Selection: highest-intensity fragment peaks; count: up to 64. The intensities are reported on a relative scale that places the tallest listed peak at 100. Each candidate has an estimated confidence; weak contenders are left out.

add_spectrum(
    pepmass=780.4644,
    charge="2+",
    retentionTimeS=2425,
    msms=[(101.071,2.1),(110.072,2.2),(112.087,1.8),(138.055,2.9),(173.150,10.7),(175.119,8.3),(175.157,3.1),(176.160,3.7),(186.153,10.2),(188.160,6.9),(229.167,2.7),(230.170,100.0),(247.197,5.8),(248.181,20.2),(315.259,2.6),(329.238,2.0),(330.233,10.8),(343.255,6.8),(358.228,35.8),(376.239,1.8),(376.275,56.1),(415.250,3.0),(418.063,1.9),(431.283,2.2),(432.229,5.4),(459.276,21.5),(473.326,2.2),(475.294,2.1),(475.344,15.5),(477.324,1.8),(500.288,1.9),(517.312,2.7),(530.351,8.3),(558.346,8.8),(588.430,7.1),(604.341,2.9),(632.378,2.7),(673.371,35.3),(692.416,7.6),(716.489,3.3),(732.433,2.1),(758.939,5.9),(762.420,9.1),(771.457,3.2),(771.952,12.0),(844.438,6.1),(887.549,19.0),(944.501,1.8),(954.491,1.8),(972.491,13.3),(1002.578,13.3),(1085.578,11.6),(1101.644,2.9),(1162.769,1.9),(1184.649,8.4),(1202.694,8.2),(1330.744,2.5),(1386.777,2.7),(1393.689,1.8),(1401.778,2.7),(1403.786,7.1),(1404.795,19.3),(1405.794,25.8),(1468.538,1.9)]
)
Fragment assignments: 376.275 y1, 475.344 y2, 588.430 y3, 716.489 y4, 887.549 y6, 1002.578 y7, 1101.644 y8, 1202.694 y9, 358.228 b1, 459.276 b2, 558.346 b3, 673.371 b4, 844.438 b6, 972.491 b7, 1085.578 b8, 1184.649 b9, 954.491 b7-H2O, 330.233 a1, 431.283 a2, 530.351 a3, 944.501 a7, 771.457 prec-H2O++, 771.952 prec-NH3++, 101.071 imm(Q), 230.170 cleaved tag
Sequence: [TMT6plex]-QTVDGNQLVK[TMT6plex]
Assignment confidence: secure
Formula: C62[13C]8H120N16[15N]2O21
Calculated mass: 1558.9085 Da
Matched intensity: 66%
Backbone bonds with an ion: 8 of 9
Observed mass: 1558.914 Da
Termini: one end was not made by the enzyme

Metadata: Proteins were proteolysed with trypsin. MS2 spectra: HCD, acquired on Q Exactive.